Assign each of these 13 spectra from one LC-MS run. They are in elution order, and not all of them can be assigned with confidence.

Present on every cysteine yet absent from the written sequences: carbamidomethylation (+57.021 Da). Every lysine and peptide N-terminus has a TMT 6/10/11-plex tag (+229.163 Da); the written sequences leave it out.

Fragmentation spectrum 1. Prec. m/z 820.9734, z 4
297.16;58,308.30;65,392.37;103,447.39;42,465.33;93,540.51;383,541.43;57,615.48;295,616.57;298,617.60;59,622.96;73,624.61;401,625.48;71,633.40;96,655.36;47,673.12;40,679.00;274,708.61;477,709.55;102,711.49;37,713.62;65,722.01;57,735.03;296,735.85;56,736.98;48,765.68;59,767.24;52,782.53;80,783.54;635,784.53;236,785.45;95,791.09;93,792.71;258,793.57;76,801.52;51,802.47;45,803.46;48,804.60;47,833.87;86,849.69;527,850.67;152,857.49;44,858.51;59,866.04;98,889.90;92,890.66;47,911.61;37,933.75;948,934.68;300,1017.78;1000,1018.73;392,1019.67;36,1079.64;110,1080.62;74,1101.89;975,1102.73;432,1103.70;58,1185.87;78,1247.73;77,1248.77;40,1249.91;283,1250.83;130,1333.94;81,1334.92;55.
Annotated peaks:
| m/z | ion |
|---|---|
| 308.30 | y4(2+) |
| 392.37 | y6(2+) |
| 447.39 | y2 |
| 540.51 | y9(2+) |
| 615.48 | y4 |
| 616.57 | b9(2+) |
| 624.61 | y11(2+) |
| 708.61 | y13(2+) |
| 783.54 | y6 |
| 784.53 | y6+i |
| 792.71 | y15(2+) |
| 849.69 | b15(2+) |
| 911.61 | y7 |
| 933.75 | b17(2+) |
| 1017.78 | b19(2+) |
| 1079.64 | y9 |
| 1080.62 | y9+i |
| 1101.89 | b21(2+) |
| 1185.87 | b23(2+) |
| 1247.73 | y11 |
| 1248.77 | y11+i |
| 1249.91 | b24(2+) |
| 1333.94 | b26(2+) |
Suggested sequence: KAGPPPGPAPGSGPAPAPAPAPAQPAPAAK
Match confidence: 90%
Mass error: -1.7 ppm; Neutral mass: 3279.864 Da

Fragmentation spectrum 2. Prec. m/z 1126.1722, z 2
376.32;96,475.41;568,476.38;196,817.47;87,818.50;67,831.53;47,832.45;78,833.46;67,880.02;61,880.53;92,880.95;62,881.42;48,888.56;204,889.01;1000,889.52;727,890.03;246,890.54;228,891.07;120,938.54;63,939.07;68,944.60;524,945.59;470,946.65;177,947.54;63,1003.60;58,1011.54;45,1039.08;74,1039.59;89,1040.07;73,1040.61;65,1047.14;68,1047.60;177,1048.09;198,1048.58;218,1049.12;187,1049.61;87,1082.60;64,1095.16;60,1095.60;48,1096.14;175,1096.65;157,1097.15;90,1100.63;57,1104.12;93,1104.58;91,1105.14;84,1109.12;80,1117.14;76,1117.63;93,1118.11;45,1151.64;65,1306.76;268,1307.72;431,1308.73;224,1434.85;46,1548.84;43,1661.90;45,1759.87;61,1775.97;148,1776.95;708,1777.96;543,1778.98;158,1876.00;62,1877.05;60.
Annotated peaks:
| m/z | ion |
|---|---|
| 376.32 | y1 |
| 475.41 | y2 |
| 476.38 | y2+i |
| 818.50 | y5 |
| 831.53 | b10(2+) |
| 889.01 | b11(2+) |
| 938.54 | b12(2+) |
| 944.60 | b4 |
| 1082.60 | b5-18 |
| 1100.63 | b5 |
| 1117.14 | precursor-18(2+) |
| 1151.64 | y8 |
| 1306.76 | a7 |
| 1307.72 | y9 |
| 1308.73 | y9+i |
| 1548.84 | b9 |
| 1661.90 | b10 |
| 1759.87 | b11-17 |
| 1776.95 | b11 |
| 1777.96 | b11+i |
| 1876.00 | b12 |
| 1877.05 | b12+i |
Suggested sequence: LEKDRFSVN[Deamidated]LDVK
Match confidence: 90%
Mass error: +4.7 ppm; Neutral mass: 2250.330 Da

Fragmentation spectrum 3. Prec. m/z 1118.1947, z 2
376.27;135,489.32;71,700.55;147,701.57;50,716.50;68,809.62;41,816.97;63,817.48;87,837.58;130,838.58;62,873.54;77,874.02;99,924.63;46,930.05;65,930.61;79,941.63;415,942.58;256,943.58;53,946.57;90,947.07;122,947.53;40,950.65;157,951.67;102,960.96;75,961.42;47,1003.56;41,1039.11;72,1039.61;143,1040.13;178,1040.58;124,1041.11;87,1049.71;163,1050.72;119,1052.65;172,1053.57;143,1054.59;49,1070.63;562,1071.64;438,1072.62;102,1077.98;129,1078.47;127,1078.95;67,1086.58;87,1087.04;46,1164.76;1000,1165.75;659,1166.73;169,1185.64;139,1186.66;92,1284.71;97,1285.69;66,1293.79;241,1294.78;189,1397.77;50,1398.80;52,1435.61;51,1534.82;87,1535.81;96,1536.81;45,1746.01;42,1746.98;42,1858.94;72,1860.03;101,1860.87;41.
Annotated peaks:
| m/z | ion |
|---|---|
| 376.27 | y1 |
| 489.32 | y2 |
| 700.55 | b2 |
| 701.57 | b2+i |
| 716.50 | y4 |
| 809.62 | a3 |
| 816.97 | b10(2+) |
| 837.58 | b3 |
| 838.58 | b3+i |
| 873.54 | b11(2+) |
| 924.63 | y6-17 |
| 930.05 | b12(2+) |
| 941.63 | y6 |
| 942.58 | y6+i |
| 947.07 | y12(2+) |
| 950.65 | b4 |
| 951.67 | b4+i |
| 1049.71 | b5 |
| 1050.72 | b5+i |
| 1052.65 | y7-18 |
| 1070.63 | y7 |
| 1071.64 | y7+i |
| 1164.76 | b6 |
| 1165.75 | b6+i |
| 1185.64 | y8 |
| 1186.66 | y8+i |
| 1284.71 | y9 |
| 1285.69 | y9+i |
| 1293.79 | b7 |
| 1294.78 | b7+i |
| 1397.77 | y10 |
| 1398.80 | y10+i |
| 1534.82 | y11 |
| 1535.81 | y11+i |
| 1746.01 | b11 |
| 1746.98 | b11+i |
Suggested sequence: LKHLVDEPQNLIK at M+1
Match confidence: 99%
Neutral mass: 2234.375 Da (M+1 peak)

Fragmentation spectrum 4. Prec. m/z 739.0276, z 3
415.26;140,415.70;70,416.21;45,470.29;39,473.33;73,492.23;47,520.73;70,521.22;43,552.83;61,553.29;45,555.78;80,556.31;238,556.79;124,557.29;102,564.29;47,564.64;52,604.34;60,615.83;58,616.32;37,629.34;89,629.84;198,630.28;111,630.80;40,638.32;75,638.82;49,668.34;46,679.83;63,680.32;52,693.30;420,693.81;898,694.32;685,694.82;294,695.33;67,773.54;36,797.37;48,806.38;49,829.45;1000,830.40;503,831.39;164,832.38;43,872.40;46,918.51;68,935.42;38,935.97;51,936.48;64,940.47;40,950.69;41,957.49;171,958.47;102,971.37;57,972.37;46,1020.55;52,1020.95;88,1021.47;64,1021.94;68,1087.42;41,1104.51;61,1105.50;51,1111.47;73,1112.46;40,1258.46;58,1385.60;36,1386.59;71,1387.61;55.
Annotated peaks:
| m/z | ion |
|---|---|
| 415.26 | y7(2+) |
| 473.33 | y4 |
| 492.23 | b5(2+) |
| 520.73 | b6(2+) |
| 552.83 | y9(2+) |
| 553.29 | b2 |
| 556.31 | b7(2+) |
| 604.34 | y5 |
| 629.84 | b8(2+) |
| 668.34 | b3 |
| 693.81 | b9(2+) |
| 797.37 | b4 |
| 806.38 | b11(2+) |
| 829.45 | y7 |
| 830.40 | y7+i |
| 935.97 | b13(2+) |
| 940.47 | y8-17 |
| 957.49 | y8 |
| 958.47 | y8+i |
| 971.37 | b14(2+) |
| 1020.95 | b15(2+) |
| 1104.51 | y9 |
| 1105.50 | y9+i |
| 1111.47 | b7 |
| 1112.46 | b7+i |
| 1386.59 | b9 |
| 1387.61 | b9+i |
Suggested sequence: HWN[Deamidated]EWGAFQPQMQAVR
Match confidence: 98%
Mass error: -1.0 ppm; Neutral mass: 2214.061 Da

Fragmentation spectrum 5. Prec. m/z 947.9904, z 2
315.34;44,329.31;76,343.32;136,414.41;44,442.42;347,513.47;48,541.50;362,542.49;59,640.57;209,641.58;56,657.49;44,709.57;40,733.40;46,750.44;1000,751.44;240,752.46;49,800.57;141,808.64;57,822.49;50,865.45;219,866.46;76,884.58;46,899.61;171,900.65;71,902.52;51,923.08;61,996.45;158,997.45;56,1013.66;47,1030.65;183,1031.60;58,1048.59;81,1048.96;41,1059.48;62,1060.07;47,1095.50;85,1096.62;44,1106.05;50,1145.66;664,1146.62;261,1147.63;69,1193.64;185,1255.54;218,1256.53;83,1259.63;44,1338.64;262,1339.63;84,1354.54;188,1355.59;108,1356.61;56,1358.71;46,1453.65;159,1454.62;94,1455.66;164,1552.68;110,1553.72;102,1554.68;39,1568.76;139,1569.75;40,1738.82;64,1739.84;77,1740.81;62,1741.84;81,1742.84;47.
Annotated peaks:
| m/z | ion |
|---|---|
| 315.34 | a1 |
| 343.32 | b1 |
| 414.41 | a2 |
| 442.42 | b2 |
| 513.47 | a3 |
| 541.50 | b3 |
| 542.49 | b3+i |
| 640.57 | b4 |
| 641.58 | b4+i |
| 733.40 | y6-17 |
| 750.44 | y6 |
| 751.44 | y6+i |
| 800.57 | b5 |
| 865.45 | y7 |
| 866.46 | y7+i |
| 899.61 | b6 |
| 900.65 | b6+i |
| 996.45 | y8 |
| 997.45 | y8+i |
| 1013.66 | b7-17 |
| 1030.65 | b7 |
| 1031.60 | b7+i |
| 1095.50 | y9 |
| 1096.62 | y9+i |
| 1145.66 | b8 |
| 1146.62 | b8+i |
| 1255.54 | y10 |
| 1256.53 | y10+i |
| 1259.63 | b9 |
| 1354.54 | y11 |
| 1355.59 | y11+i |
| 1358.71 | b10 |
| 1453.65 | y12 |
| 1454.62 | y12+i |
| 1552.68 | y13 |
| 1553.72 | y13+i |
Suggested sequence: LVVVCVMN[Deamidated]NVTCTR
Match confidence: 98%
Mass error: -0.8 ppm; Neutral mass: 1893.966 Da

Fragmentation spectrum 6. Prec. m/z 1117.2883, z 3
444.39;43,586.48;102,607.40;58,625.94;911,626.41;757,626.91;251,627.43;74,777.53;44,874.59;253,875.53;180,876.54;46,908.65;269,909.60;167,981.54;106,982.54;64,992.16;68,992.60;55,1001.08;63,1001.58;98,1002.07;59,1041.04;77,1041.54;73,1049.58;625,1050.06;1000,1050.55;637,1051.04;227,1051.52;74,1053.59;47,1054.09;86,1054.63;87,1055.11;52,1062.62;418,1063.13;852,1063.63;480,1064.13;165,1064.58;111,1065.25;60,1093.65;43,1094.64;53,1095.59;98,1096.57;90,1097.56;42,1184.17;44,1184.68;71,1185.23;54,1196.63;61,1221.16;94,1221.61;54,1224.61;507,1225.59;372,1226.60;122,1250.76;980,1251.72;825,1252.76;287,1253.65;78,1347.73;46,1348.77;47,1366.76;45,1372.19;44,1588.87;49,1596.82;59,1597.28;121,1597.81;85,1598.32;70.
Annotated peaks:
| m/z | ion |
|---|---|
| 444.39 | b2 |
| 586.48 | y3 |
| 607.40 | b3 |
| 625.94 | y8(2+) |
| 908.65 | y6 |
| 909.60 | y6+i |
| 981.54 | b7 |
| 982.54 | b7+i |
| 992.16 | b16(2+) |
| 1049.58 | b17(2+) |
| 1063.13 | y16(2+) |
| 1095.59 | b8 |
| 1184.68 | y18(2+) |
| 1196.63 | a9 |
| 1224.61 | b9 |
| 1225.59 | b9+i |
| 1250.76 | y8 |
| 1251.72 | y8+i |
| 1347.73 | y9-18 |
| 1348.77 | y9-17 |
| 1596.82 | b13-18 |
| 1597.81 | b13-17 |
Suggested sequence: TLYSSAENEPPVPLVRN[Deamidated]WRPPQPIK at M+2
Match confidence: 75%
Also possible: something else, 25%
Neutral mass: 3348.843 Da (M+2 peak)

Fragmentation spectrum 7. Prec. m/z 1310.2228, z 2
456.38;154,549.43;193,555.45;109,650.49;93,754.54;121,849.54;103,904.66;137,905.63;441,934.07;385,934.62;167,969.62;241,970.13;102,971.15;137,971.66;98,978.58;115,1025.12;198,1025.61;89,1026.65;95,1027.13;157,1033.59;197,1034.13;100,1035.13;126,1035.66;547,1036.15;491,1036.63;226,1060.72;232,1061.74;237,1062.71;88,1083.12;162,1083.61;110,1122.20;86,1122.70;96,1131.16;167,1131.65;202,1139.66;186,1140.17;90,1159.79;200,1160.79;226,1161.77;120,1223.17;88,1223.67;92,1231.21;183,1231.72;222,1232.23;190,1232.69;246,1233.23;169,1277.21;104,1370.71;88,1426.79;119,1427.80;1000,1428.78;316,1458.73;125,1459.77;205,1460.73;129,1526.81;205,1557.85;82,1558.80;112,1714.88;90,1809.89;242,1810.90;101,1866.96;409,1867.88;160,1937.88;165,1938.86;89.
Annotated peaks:
| m/z | ion |
|---|---|
| 549.43 | b3 |
| 650.49 | a4 |
| 904.66 | y6 |
| 1060.72 | y8 |
| 1159.79 | y9 |
| 1458.73 | b8 |
| 1557.85 | b9 |
Suggested sequence: GFDEYMKEVGVGMALRK at M+2
Match confidence: 65%
Also possible: something else, 35%
Neutral mass: 2618.431 Da (M+2 peak)

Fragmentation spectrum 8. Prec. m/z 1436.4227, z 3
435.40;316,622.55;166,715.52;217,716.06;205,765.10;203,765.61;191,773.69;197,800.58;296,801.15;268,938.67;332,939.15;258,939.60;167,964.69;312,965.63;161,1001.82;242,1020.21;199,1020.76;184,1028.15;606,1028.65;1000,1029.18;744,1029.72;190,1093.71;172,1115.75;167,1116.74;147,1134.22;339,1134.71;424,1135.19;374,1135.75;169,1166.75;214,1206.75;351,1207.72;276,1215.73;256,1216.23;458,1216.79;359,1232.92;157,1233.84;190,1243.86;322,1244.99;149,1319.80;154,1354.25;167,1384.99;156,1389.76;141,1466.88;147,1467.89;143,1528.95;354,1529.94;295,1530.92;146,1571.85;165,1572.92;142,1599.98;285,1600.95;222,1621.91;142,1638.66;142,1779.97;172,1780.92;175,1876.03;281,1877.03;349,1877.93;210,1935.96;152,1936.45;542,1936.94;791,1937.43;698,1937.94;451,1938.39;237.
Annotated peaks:
| m/z | ion |
|---|---|
| 435.40 | y3 |
| 622.55 | b8(2+) |
| 715.52 | b9(2+) |
| 765.10 | b10(2+) |
| 773.69 | b3 |
| 800.58 | b11(2+) |
| 938.67 | b13(2+) |
| 964.69 | y6 |
| 965.63 | y6+i |
| 1001.82 | b5 |
| 1020.21 | b14(2+) or y15-17(2+) |
| 1028.65 | y15(2+) |
| 1093.71 | y7 |
| 1115.75 | b6 |
| 1116.74 | b6+i |
| 1134.71 | y17(2+) |
| 1206.75 | y8 |
| 1207.72 | y8+i |
| 1216.23 | y18(2+) |
| 1243.86 | b8 |
| 1244.99 | b8+i |
| 1319.80 | y9 |
| 1354.25 | y20(2+) |
| 1389.76 | y21(2+) |
| 1466.88 | y10 |
| 1467.89 | y10+i |
| 1528.95 | b10 |
| 1529.94 | b10+i |
| 1599.98 | b11 |
| 1600.95 | b11+i |
| 1779.97 | y13 |
| 1780.92 | y13+i |
| 1876.03 | b13 |
| 1877.03 | b13+i |
| 1936.94 | b28(2+) |
Suggested sequence: SVKVENGAWVAFEYPDFQ[Deamidated]GQQFILEKGDYPR at M+1
Match confidence: 25%
Also possible: SVKVENGAWVAFEYPDFQGQQ[Deamidated]FILEKGDYPR at M+1, 25%; SVKVENGAWVAFEYPDFQGQQFILEKGDYPR at M+2, 15%; SVKVENGAWVAFEYPDFQGQ[Deamidated]QFILEKGDYPR at M+1, 15%; something else, 20%
Neutral mass: 4306.246 Da (M+1 peak)

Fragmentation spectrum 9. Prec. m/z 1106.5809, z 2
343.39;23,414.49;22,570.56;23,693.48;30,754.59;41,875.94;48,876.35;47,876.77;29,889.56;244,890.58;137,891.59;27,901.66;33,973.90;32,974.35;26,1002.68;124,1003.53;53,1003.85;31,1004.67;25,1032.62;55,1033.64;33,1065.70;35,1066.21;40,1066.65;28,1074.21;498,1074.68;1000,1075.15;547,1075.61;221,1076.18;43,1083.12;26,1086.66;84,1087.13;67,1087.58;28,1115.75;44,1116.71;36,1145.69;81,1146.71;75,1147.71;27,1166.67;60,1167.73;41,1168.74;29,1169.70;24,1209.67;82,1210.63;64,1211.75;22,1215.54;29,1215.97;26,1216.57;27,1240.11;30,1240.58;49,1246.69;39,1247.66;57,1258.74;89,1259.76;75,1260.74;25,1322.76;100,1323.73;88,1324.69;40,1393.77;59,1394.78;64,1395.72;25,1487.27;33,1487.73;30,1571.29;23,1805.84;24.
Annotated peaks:
| m/z | ion |
|---|---|
| 343.39 | b1 |
| 414.49 | b2 |
| 693.48 | y6 |
| 889.56 | y8 |
| 890.58 | y8+i |
| 1002.68 | y9 |
| 1003.53 | y9+i |
| 1115.75 | y10 |
| 1116.71 | y10+i |
| 1209.67 | b8 |
| 1210.63 | b8+i |
| 1246.69 | y11 |
| 1322.76 | b9 |
| 1323.73 | b9+i |
| 1393.77 | y12 |
| 1394.78 | y12+i |
Suggested sequence: LAM[Oxidation]QEFMILPVGAENFR at M+1
Match confidence: 80%
Also possible: something else, 20%
Neutral mass: 2211.147 Da (M+1 peak)

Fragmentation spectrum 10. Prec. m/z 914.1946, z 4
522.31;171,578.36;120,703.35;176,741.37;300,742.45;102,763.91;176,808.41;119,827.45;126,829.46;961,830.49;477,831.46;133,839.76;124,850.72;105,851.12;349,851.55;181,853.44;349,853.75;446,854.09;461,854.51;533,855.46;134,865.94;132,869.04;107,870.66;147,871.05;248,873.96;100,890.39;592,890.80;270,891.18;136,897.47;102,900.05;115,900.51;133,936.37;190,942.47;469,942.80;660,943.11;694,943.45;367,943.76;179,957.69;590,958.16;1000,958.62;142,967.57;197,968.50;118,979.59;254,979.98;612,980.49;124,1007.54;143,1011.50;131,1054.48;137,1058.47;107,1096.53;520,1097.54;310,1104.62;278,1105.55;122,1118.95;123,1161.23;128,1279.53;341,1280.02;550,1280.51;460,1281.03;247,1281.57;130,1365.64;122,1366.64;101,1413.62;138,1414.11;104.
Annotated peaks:
| m/z | ion |
|---|---|
| 578.36 | b3 |
| 703.35 | b15(3+) |
| 741.37 | b4 |
| 742.45 | b4+i |
| 763.91 | y18(3+) |
| 808.41 | b17(3+) |
| 829.46 | y7 |
| 830.49 | y7+i |
| 851.12 | b19(3+) |
| 853.75 | y21(3+) |
| 854.51 | b5 |
| 855.46 | b5+i |
| 900.05 | b20(3+) |
| 942.80 | b21(3+) |
| 957.69 | y8 |
| 967.57 | b6 |
| 968.50 | b6+i |
| 1096.53 | b7 |
| 1097.54 | b7+i |
| 1104.62 | y9 |
| 1105.55 | y9+i |
| 1280.02 | y21(2+) |
| 1365.64 | b10 |
| 1366.64 | b10+i |
Suggested sequence: GYQYLLEPGDFRHWN[Deamidated]EWGAFQPQMQAVR
Match confidence: 45%
Also possible: GYQYLLEPGDFR[Deamidated]HWNEWGAFQPQMQAVR, 10%; GYQYLLEPGDFRHWNEWGAFQ[Deamidated]PQMQAVR, 10%; GYQYLLEPGDFRHWNEWGAFQPQMQ[Deamidated]AVR, 10%; something else, 25%
Neutral mass: 3652.749 Da

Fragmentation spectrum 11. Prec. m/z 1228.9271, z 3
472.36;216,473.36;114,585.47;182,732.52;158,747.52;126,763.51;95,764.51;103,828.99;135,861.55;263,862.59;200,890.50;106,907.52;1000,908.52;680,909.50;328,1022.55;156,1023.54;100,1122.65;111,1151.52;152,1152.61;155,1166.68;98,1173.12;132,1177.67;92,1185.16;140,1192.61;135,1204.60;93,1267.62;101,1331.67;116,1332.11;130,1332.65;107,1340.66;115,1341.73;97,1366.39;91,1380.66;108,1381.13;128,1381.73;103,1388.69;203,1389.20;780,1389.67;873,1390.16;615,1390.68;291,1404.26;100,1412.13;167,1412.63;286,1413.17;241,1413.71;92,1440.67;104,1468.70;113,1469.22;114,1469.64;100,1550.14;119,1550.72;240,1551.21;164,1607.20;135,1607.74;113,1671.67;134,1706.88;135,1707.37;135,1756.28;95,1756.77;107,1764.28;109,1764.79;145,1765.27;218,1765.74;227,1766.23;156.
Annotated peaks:
| m/z | ion |
|---|---|
| 472.36 | b2 |
| 585.47 | b3 |
| 732.52 | b4 |
| 747.52 | y6 |
| 861.55 | b5 |
| 907.52 | y7 |
| 908.52 | y7+i |
| 1022.55 | y8 |
| 1023.54 | y8+i |
| 1122.65 | y16(2+) |
| 1151.52 | y9 |
| 1173.12 | y17(2+) |
| 1192.61 | b8 |
| 1331.67 | b18(2+) |
| 1389.20 | b19(2+) |
| 1412.13 | y21(2+) |
| 1440.67 | b10 |
| 1469.22 | b20(2+) |
| 1550.14 | y23(2+) |
| 1671.67 | y25(2+) |
Suggested sequence: LEIFEGCNFTGQ[Deamidated]CLEFKEDCPFLQSR at M+1
Match confidence: 75%
Also possible: LEIFEGCNFTGQCLEFKEDCPFLQ[Deamidated]SR at M+1, 10%; something else, 15%
Neutral mass: 3683.759 Da (M+1 peak)

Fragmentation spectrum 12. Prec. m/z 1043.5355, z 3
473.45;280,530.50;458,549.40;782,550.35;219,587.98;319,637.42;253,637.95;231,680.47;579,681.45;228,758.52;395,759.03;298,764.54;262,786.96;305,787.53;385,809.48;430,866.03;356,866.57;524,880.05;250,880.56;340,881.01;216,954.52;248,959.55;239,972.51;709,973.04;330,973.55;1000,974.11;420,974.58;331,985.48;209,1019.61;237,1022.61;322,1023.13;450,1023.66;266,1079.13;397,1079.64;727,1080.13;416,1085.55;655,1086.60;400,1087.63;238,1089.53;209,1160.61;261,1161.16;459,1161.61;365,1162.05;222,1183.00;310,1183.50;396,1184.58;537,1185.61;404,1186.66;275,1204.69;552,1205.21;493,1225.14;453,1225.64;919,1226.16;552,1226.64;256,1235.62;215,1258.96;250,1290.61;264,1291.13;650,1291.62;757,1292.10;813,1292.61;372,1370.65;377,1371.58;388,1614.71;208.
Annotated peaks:
| m/z | ion |
|---|---|
| 549.40 | y4 |
| 550.35 | y4+i |
| 587.98 | b8(2+) |
| 637.42 | b9(2+) |
| 680.47 | y5 |
| 681.45 | y5+i |
| 758.52 | b11(2+) |
| 786.96 | b12(2+) |
| 809.48 | y6 |
| 880.05 | b13(2+) |
| 954.52 | y7-18 |
| 972.51 | y7 |
| 973.04 | b14(2+) |
| 1019.61 | b7-18 |
| 1022.61 | b15(2+) |
| 1079.13 | b16(2+) |
| 1085.55 | y8 |
| 1086.60 | y8+i |
| 1160.61 | b17(2+) |
| 1184.58 | y9 |
| 1185.61 | y9+i |
| 1225.64 | b18(2+) |
| 1291.13 | b19(2+) |
| 1370.65 | y10 |
| 1371.58 | y10+i |
Suggested sequence: LN[Deamidated]ELHSLHVLEGWWVLYEMPNYR
Match confidence: 80%
Also possible: something else, 20%
Neutral mass: 3127.585 Da

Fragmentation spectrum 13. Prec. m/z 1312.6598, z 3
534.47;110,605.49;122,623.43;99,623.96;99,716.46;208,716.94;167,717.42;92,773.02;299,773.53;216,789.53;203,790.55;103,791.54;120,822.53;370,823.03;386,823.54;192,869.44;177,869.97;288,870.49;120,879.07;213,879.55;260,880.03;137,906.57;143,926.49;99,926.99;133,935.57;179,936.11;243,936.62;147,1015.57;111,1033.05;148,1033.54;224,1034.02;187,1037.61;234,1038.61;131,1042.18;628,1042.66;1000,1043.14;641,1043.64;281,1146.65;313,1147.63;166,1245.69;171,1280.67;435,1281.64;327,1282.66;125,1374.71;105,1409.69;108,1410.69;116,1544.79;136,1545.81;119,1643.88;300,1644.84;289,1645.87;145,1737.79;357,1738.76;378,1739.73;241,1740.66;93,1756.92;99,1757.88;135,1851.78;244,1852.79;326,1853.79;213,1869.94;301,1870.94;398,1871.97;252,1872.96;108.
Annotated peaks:
| m/z | ion |
|---|---|
| 534.47 | y3 |
| 605.49 | y4 |
| 789.53 | b5 |
| 790.55 | b5+i |
| 791.54 | y5 |
| 822.53 | b13(2+) |
| 869.44 | b6-17 or y13(2+) |
| 906.57 | y6 |
| 926.49 | y14(2+) or b15-18(2+) |
| 935.57 | b15(2+) |
| 1015.57 | b7 |
| 1033.05 | y16(2+) or b17-18(2+) |
| 1037.61 | y7 |
| 1038.61 | y7+i |
| 1042.18 | b17(2+) |
| 1245.69 | b9 |
| 1280.67 | y9 |
| 1281.64 | y9+i |
| 1374.71 | b10 |
| 1409.69 | y10 |
| 1410.69 | y10+i |
| 1544.79 | b12 |
| 1545.81 | b12+i |
| 1643.88 | b13 |
| 1644.84 | b13+i |
| 1737.79 | y13 |
| 1738.76 | y13+i |
| 1756.92 | b14 |
| 1757.88 | b14+i |
| 1851.78 | y14 |
| 1852.79 | y14+i |
| 1869.94 | b15 |
| 1870.94 | b15+i |
Suggested sequence: FALNNPEMVEGLVLINVNPCAEGWMDWAASK at M+2
Match confidence: 85%
Also possible: FALNNPEMVEGLVLINVN[Deamidated]PCAEGWMDWAASK at M+1, 10%
Neutral mass: 3934.958 Da (M+2 peak)

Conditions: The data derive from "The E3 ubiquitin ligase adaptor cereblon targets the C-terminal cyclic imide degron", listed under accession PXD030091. Species listed for the study: Homo sapiens and Bos taurus. Sample conditions: material: eye lens; extract: tryptic peptides, high-pH reversed-phase fraction; fraction: 4. For digestion, trypsin was used. Spectra were acquired by CID fragmentation; the instrument was Orbitrap Fusion Lumos. Expect fragment mass errors of up to 0.5 m/z.